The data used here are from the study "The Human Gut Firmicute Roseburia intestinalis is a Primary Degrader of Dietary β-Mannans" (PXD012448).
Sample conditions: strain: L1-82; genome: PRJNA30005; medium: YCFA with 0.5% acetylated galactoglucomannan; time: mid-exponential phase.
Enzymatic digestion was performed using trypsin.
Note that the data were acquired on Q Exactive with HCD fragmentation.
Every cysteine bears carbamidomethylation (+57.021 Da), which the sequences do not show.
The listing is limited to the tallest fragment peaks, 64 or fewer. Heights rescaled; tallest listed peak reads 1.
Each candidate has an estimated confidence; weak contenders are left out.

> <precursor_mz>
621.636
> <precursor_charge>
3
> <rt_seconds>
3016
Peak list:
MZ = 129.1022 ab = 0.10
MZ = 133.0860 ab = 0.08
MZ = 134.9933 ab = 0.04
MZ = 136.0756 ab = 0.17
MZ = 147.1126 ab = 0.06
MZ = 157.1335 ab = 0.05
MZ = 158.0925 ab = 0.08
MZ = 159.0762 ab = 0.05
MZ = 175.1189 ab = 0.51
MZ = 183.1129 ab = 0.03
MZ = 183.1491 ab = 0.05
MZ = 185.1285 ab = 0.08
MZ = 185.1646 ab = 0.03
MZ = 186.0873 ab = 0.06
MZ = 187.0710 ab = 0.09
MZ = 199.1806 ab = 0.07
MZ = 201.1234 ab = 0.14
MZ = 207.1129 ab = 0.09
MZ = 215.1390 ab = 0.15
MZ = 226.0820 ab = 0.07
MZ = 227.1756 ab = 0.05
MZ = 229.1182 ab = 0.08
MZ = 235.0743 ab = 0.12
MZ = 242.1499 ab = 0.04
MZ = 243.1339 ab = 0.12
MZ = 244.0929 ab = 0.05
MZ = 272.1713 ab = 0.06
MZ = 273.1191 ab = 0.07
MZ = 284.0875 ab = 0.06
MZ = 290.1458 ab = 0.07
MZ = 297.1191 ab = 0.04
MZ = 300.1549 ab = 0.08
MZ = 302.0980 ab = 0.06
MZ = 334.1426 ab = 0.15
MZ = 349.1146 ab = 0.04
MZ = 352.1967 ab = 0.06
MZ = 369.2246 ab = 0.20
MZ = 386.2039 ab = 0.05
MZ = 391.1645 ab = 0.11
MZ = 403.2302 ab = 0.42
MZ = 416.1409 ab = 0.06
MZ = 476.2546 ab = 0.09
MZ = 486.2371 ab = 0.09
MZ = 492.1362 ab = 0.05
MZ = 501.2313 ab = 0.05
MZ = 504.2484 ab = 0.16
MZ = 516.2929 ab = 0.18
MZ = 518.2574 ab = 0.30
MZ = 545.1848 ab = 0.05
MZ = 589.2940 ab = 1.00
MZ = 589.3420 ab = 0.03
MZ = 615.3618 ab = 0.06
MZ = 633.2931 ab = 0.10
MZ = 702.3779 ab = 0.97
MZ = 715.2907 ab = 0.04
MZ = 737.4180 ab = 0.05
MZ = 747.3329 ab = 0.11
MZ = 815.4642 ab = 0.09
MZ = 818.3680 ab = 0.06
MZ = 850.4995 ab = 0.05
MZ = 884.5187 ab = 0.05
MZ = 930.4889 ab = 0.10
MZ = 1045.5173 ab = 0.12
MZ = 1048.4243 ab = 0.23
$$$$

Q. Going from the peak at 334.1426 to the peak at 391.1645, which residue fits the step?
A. A residue mass of 57.0215, that of glycine (G), matches the observed gap of 57.0219.

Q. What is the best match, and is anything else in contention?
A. M[+15.9949]SVGIENADDIIADLDR
Match probability: 99%

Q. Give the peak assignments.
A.
- 175.1189: y1
- 290.1458: y2
- 403.2302: y3
- 518.2574: y4
- 589.2940: y5
- 702.3779: y6
- 815.4642: y7
- 930.4889: y8
- 1045.5173: y9
- 235.0743: b2
- 334.1426: b3
- 391.1645: b4
- 504.2484: b5
- 633.2931: b6
- 747.3329: b7
- 818.3680: b8
- 1048.4243: b10
- 158.0925: y1-17
- 273.1191: y2-17
- 386.2039: y3-17
- 501.2313: y4-17
- 486.2371: b5-18
- 476.2546: a5
- 157.1335: int. IA-28
- 159.0762: int. AD-28
- 185.1285: int. IA
- 186.0873: int. NA
- 187.0710: int. AD
- 199.1806: int. II-28
- 201.1234: int. DI-28
- 215.1390: int. IE-28
- 226.0820: int. EN-18
- 227.1756: int. II
- 229.1182: int. DI
- 243.1339: int. IE
- 244.0929: int. EN
- 300.1549: int. GIE
- 302.0980: int. ADD
- 416.1409: int. NADD

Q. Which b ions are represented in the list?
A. b2, b3, b4, b5, b6, b7, b8 and b10.

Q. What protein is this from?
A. Cys/Met metabolism PLP-dependent enzyme (mccB, C7GD73), residues 374 to 390.